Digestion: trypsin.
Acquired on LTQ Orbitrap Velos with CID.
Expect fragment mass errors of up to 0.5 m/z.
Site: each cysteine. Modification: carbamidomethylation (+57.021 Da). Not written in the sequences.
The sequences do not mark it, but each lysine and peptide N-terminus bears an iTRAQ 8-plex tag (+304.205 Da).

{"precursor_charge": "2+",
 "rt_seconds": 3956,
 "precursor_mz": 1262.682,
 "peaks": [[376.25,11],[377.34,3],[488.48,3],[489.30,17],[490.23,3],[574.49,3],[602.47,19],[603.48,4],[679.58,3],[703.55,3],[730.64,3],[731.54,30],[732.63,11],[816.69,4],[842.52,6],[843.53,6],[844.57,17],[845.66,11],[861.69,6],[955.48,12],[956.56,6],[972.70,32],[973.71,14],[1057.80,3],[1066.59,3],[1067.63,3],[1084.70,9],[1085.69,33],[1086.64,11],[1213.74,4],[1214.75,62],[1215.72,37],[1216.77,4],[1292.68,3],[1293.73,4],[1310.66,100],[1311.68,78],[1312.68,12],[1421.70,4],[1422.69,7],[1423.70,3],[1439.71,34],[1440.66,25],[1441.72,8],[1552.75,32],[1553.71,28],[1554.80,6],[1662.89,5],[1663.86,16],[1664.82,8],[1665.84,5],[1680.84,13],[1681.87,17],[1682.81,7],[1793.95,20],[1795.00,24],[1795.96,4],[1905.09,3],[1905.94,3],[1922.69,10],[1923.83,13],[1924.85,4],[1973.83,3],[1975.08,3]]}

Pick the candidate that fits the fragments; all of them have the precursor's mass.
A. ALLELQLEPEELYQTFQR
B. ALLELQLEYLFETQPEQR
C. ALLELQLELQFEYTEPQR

The answer is A. How many b and y ions match? 21 for A, 15 for B and 14 for C.

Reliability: 99%
Ions assigned:
* 842.52 = y6
* 955.48 = y7
* 1084.70 = y8
* 1213.74 = y9
* 1310.66 = y10
* 1439.71 = y11
* 1552.75 = y12
* 1680.84 = y13
* 1793.95 = y14
* 376.25 = b1
* 489.30 = b2
* 602.47 = b3
* 731.54 = b4
* 844.57 = b5
* 972.70 = b6
* 1085.69 = b7
* 1214.75 = b8
* 1066.59 = y8-H2O
* 1292.68 = y10-H2O
* 1421.70 = y11-H2O
* 1422.69 = y11-NH3
* 1662.89 = y13-H2O
* 1663.86 = y13-NH3
* 1905.09 = y15-H2O
* 574.49 = a3
* 703.55 = a4
* 816.69 = a5
* 1057.80 = a7
* 377.34 = b1+i
* 490.23 = b2+i
* 603.48 = b3+i
* 732.63 = b4+i
* 845.66 = b5+i
* 956.56 = y7+i
* 973.71 = b6+i
* 1086.64 = b7+i
* 1215.72 = b8+i
* 1311.68 = y10+i
* 1423.70 = y11-NH3+i
* 1440.66 = y11+i
* 1553.71 = y12+i
* 1664.82 = y13-NH3+i
* 1795.00 = y14+i